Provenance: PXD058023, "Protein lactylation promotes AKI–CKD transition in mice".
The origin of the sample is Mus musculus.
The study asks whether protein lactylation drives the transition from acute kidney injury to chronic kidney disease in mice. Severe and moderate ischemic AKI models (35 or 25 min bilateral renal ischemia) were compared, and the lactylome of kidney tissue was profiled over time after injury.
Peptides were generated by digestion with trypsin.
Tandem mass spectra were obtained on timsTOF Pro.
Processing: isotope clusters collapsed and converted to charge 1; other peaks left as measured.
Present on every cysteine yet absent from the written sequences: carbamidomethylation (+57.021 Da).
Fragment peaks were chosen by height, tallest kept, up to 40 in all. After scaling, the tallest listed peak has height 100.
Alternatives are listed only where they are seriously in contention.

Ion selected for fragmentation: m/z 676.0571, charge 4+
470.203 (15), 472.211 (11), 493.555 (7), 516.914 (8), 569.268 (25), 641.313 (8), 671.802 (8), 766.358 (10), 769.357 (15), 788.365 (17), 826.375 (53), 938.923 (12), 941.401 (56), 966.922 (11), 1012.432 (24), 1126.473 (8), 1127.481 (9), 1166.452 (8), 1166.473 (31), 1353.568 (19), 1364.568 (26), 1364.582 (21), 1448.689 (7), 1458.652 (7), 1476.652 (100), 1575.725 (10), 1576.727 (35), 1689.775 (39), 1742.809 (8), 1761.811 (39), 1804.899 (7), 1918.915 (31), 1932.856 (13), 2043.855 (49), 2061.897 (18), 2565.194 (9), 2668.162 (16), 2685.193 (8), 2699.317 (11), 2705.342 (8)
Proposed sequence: HM[+15.9949]N[+0.9840]GYGSHTFK[+86.0368]LVNADGEAVYCK (0.40); else another sequence or form (0.60)
Observed mass: 2700.199 Da
Marked peaks: 470.20 y3+ | 569.27 y4+ | 671.80 parent-NH3++++ | 769.36 y6+ | 788.37 b13++ | 826.38 y7+ | 941.40 y8+ | 966.92 b17++ | 1012.43 y9+ | 1126.47 y10+ | 1127.48 y10+ iso1 | 1458.65 b12-H2O+ | 1476.65 b12+ | 1575.73 b13+ | 1689.78 b14+ | 1742.81 b15-H2O+ | 1932.86 b17+ | 2043.86 b18-H2O+ | 2061.90 b18+